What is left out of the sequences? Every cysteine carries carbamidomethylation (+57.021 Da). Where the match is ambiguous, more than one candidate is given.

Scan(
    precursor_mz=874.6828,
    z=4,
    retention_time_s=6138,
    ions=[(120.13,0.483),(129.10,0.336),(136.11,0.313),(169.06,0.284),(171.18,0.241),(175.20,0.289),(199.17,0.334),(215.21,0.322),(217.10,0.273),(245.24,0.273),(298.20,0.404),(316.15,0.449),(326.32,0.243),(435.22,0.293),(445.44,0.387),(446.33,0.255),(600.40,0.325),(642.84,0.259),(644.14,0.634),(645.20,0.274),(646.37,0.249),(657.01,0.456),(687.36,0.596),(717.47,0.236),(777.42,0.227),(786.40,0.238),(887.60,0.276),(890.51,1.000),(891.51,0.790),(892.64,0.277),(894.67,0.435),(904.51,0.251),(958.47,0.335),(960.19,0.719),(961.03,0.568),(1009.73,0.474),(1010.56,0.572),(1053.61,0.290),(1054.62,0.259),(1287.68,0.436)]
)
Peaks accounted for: y1+ at 175.20, y8+ at 890.51, y9+ at 1053.61, b6+ at 600.40, b16++ at 894.67, b17++ at 960.19, b18++ at 1009.73, b21+++ at 777.42, b2-NH3+ at 169.06, F immonium at 120.13, Y immonium at 136.11
Best hit: GQDDAIM(+15.99)EQHHIAPIDMVVVNLYPFAETVAR
Assignment confidence: medium
Other possibilities: GQDDAIMEQHHIAPIDM(+15.99)VVVNLYPFAETVAR (very low)
Localization is not certain.
Neutral mass: 3494.702 Da

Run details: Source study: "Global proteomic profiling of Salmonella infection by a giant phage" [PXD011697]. Sample source (organism): Salmonella phage SPN3US. Conditions of this sample: material: cells; medium: M9CA medium with glucose. Proteins were cut into peptides with trypsin. The spectra were recorded on Orbitrap Fusion Lumos. Expect fragment mass errors of up to 0.5 m/z.